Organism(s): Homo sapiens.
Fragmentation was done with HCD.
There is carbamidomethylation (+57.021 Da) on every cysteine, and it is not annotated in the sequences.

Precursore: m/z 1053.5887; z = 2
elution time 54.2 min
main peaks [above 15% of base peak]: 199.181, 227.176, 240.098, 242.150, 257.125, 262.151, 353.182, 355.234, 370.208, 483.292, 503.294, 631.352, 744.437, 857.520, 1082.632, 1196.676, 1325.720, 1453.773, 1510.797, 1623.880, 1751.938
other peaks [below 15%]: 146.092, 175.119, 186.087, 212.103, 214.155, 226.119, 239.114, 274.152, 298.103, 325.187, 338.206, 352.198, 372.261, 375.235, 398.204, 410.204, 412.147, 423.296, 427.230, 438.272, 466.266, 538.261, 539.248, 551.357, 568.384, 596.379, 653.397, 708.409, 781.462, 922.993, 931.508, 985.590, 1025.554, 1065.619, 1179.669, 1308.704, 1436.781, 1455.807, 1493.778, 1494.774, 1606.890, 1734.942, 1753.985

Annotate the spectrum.
y1 +R = 175.119, y2 +S = 262.151, y3 +I = 375.235, y4 +Q = 503.294, y5 +Q = 631.352, y6 +L = 744.437, y7 +L = 857.520, y9 +PQ = 1082.632, y10 +N = 1196.676, y11 +E = 1325.720, y12 +Q = 1453.773, y13 +G = 1510.797, y14 +L = 1623.880, y15 +Q = 1751.938, b2 +LL = 227.176, b3 +Q = 355.234, b4 +Q = 483.292, b5 +L = 596.379, b6 +G = 653.397, b7 +Q = 781.462, y13-NH3 = 1493.778, b3-NH3 = 338.206, b4-NH3 = 466.266, a2 = 199.181, a5 = 568.384, int. GQ = 186.087, int. NP = 212.103, int. LQ-CO = 214.155, int. PQ = 226.119, int. LQ = 242.150, int. QQ = 257.125, int. LQQ = 370.208, int. QQLG = 427.230, int. PQLLQQ = 708.409, y13-NH3 13C = 1494.774

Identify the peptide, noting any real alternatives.
LLQQLGQENPQLLQQISR, confident, 99%

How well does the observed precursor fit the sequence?
The theoretical m/z is 1053.5869, which gives an error of +1.7 ppm.